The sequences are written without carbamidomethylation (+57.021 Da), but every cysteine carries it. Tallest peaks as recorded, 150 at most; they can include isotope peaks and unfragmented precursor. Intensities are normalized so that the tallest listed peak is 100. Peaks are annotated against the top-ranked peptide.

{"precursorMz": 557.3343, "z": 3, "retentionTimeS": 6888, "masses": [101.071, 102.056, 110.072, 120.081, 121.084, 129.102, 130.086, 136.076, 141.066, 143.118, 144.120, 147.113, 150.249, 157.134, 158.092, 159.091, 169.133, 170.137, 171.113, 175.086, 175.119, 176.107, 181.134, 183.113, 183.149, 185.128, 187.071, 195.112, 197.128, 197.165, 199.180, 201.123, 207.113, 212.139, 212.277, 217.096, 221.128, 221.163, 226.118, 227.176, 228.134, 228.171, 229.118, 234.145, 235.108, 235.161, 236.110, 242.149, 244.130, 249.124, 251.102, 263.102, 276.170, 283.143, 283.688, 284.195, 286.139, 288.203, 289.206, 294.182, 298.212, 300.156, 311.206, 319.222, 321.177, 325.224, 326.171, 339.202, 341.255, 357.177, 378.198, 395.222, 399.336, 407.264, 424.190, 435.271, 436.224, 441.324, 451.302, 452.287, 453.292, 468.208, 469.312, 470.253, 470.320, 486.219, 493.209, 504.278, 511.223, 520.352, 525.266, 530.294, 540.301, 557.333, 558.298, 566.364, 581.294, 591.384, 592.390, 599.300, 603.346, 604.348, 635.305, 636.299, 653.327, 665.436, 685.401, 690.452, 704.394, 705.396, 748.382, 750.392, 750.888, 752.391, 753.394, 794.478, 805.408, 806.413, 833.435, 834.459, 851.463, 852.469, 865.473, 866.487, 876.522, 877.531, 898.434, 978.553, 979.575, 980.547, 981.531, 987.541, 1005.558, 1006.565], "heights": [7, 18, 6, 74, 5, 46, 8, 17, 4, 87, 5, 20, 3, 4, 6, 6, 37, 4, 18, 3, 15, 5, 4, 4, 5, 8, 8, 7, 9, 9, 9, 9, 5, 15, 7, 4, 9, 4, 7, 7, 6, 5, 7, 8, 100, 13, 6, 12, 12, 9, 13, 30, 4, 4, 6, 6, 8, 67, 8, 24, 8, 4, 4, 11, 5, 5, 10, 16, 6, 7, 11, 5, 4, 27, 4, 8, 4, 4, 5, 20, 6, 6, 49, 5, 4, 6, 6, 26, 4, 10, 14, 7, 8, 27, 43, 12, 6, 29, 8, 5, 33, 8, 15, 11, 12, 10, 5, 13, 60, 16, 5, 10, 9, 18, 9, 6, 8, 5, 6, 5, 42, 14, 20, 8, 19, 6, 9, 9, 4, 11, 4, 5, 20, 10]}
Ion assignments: 101.071 imm. Q | 102.056 imm. E | 120.081 imm. F | 121.084 imm. F isotope | 129.102 y1-H2O+ | 130.086 y1-NH3+ | 147.113 y1+ | 228.171 b2+ | 235.161 b4++ | 276.170 y2-H2O+ | 283.688 b5++ | 284.195 int VAI | 286.139 int VEG | 294.182 y2+ | 298.212 int AIL | 300.156 int EVA | 326.171 int PVE | 339.202 int LQP | 341.255 b3+ | 357.177 int GEVA | 407.264 y3+ | 451.302 b4-H2O+ | 452.287 b4-NH3+ | 453.292 b4-NH3+ isotope | 469.312 b4+ | 470.320 b4+ isotope | 520.352 y4+ | 540.301 b10++ | 557.333 precursor+++ | 566.364 b5+ | 591.384 y5+ | 592.390 y5+ isotope | 665.436 b6+ | 690.452 y6+ | 794.478 b7+ | 834.459 b8-NH3+ | 876.522 y8+ | 877.531 y8+ isotope | 980.547 b9+ | 987.541 y9-H2O+ | 1005.558 y9+ | 1006.565 y9+ isotope
Putative peptide: KVLQPVEGEVAILFK 0.99
Elemental formula: C79H132N18O21
Precursor mass error: -0.2 ppm
Matched intensity: 34%
Bonds covered: 12 of 14
Protein match: CD166 antigen (Alcam, Q61490)
Species: Mus musculus
Precursor neutral mass: 1668.981 Da
Termini: one end was not made by the enzyme
Order taken from the database: K1-V2, G8-E9

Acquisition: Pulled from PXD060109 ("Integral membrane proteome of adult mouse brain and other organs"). Taxonomy: Mus musculus. The sample: genotype: wild type; material: forebrain; extract: integral membrane fraction (carbonate-extracted); time: adult. Protease for the digest: trypsin.